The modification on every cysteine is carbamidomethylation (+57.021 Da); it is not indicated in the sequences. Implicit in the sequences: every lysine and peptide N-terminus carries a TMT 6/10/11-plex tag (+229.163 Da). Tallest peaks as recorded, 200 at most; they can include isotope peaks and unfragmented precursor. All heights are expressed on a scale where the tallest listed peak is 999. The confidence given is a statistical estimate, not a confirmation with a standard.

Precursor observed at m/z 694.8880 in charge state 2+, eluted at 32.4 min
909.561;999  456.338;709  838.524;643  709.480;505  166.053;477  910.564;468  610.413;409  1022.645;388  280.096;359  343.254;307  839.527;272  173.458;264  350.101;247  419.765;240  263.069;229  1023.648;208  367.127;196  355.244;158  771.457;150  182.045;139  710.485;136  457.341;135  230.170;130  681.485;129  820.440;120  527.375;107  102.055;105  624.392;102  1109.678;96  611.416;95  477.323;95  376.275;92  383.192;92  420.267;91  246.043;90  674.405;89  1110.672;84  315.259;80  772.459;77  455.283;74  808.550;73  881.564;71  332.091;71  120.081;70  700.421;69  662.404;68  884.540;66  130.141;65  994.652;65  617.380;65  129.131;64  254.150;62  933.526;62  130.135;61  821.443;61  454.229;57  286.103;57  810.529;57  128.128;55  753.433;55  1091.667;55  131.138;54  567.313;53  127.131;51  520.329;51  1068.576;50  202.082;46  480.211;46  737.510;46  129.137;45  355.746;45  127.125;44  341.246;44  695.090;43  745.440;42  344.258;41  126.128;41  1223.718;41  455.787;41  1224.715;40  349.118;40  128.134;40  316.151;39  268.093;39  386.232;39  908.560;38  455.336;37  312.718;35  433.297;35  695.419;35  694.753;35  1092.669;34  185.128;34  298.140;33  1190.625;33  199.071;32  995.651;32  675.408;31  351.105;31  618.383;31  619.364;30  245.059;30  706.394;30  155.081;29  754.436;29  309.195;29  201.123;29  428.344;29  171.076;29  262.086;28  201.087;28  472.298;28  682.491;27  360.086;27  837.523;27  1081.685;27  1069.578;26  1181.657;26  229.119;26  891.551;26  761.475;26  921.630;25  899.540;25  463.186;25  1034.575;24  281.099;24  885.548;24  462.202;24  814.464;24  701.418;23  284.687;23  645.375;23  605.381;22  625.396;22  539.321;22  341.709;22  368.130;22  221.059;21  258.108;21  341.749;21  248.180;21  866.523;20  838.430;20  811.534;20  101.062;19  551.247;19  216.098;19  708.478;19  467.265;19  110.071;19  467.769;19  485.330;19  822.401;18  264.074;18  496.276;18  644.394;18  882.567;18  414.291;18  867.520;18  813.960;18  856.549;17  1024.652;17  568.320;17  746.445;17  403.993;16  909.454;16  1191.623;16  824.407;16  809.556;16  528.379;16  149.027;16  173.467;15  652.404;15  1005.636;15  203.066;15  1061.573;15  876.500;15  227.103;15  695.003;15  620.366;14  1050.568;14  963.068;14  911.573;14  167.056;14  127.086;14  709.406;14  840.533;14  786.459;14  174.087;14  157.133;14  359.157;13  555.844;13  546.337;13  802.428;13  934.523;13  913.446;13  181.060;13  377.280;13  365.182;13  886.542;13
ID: ILPGVEALSNM(+15.99)
Conf.: confident, 99%
Mods: oxidation on M11
Elemental formula: C58[13C]4H106N13[15N]O19S
Explained intensity: 66%
Cleavages seen: 9 of 10
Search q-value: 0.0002
Taxon: Homo sapiens
Neutral mass: 1387.761 Da
Peak labels:
909.561  b7
456.338  b2
838.524  b6
709.480  b5
166.053  y1
910.564  b7 isotope
610.413  b4
1022.645  b8
280.096  y2
343.254  b1
839.527  b6 isotope
350.101  y3-NH3
263.069  y2-NH3
1023.648  b8 isotope
367.127  y3
710.485  b5 isotope
457.341  b2 isotope
230.170  intact tag
681.485  a5
102.055  Imm-E
1109.678  b9
611.416  b4 isotope
383.192  internal PGVE
1110.672  b9 isotope
315.259  a1
881.564  a7
130.141  tag reporter
994.652  a8
129.131  tag reporter
254.150  internal PGV
130.135  tag reporter
454.229  internal PGVEA
810.529  a6
128.128  tag reporter
1091.667  b9-H2O
131.138  tag reporter
567.313  internal PGVEAL
127.131  tag reporter
202.082  internal SN
480.211  y4
129.137  tag reporter
127.125  tag reporter
344.258  b1 isotope
126.128  tag reporter
1223.718  b10
1224.715  b10 isotope
349.118  y3-H2O
128.134  tag reporter
1092.669  b9-H2O isotope
185.128  internal AL
995.651  a8 isotope
351.105  y3-NH3 isotope
155.081  internal PG
201.123  internal LS
428.344  a2
262.086  y2-H2O
201.087  internal EA
682.491  a5 isotope
1081.685  a9
229.119  internal VE
891.551  b7-H2O
463.186  y4-NH3
281.099  y2 isotope
462.202  y4-H2O
368.130  y3 isotope
811.534  a6 isotope
551.247  y5
216.098  y2-CH4SO
264.074  y2-NH3 isotope
882.567  a7 isotope
1024.652  b8 2nd isotope
568.320  internal PGVEAL isotope
911.573  b7 2nd isotope
167.056  y1 isotope
127.086  internal PG-CO
840.533  b6 2nd isotope
174.087  internal SN-CO
157.133  internal AL-CO

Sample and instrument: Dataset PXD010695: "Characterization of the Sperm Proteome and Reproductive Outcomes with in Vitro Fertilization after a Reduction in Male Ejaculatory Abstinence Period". Derived from Homo sapiens. Sample details: material: sperm from semen; clinical group: normal. Proteins were digested with trypsin. The peptide ions were fragmented by HCD; the mass spectrometer was Orbitrap Fusion.